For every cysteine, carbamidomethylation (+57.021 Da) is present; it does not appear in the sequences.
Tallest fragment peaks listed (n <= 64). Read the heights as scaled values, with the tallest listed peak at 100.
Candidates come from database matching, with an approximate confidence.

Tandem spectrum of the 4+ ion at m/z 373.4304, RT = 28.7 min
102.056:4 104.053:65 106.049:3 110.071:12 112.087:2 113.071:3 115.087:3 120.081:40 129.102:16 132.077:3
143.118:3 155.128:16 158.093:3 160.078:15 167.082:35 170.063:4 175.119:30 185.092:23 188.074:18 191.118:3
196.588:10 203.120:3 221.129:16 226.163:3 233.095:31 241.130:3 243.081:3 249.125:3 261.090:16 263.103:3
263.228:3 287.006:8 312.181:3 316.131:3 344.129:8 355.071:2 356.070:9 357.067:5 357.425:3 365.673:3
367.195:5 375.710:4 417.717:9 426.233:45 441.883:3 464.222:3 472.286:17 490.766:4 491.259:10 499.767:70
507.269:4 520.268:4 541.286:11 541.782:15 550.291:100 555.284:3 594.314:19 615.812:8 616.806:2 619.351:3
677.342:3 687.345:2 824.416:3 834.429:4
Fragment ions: y1+ at 175.12, y2+ at 312.18, y5+ at 594.31, y6++ at 375.71, y7++ at 426.23, y8++ at 499.77, y9++ at 550.29, y9+++ at 367.20, y10++ at 615.81, b2+ at 261.09, y1-NH3+ at 158.09, y7-NH3+ at 834.43, y7-NH3++ at 417.72, y8-H2O++ at 490.77, y8-NH3++ at 491.26, y9-H2O++ at 541.29, y9-NH3++ at 541.78, b2-H2O+ at 243.08, a2+ at 233.10, int. TF-CO at 221.13, int. TF at 249.13, E immonium at 102.06, M immonium at 104.05, H immonium at 110.07, R-NH3 immonium at 112.09, F immonium at 120.08
Proposed sequence: MEMTFTRPANHR
Match confidence: 99%
Mods: none
Chemical formula: C62H99N21O18S2
Calculated mass: 1489.6918 Da
Explained intensity: 68%
Neutral mass: 1489.692 Da
Order not fixed by the main ion series: M1-E2, P8-N10

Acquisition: The material is from Homo sapiens. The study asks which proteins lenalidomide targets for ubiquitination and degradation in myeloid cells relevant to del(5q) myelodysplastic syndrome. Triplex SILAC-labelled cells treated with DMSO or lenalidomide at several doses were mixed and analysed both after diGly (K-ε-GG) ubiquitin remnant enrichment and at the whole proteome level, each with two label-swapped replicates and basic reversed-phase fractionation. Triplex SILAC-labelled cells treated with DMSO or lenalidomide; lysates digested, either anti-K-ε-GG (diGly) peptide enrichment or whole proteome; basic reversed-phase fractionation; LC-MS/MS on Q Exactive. Fragmentation was carried out by HCD.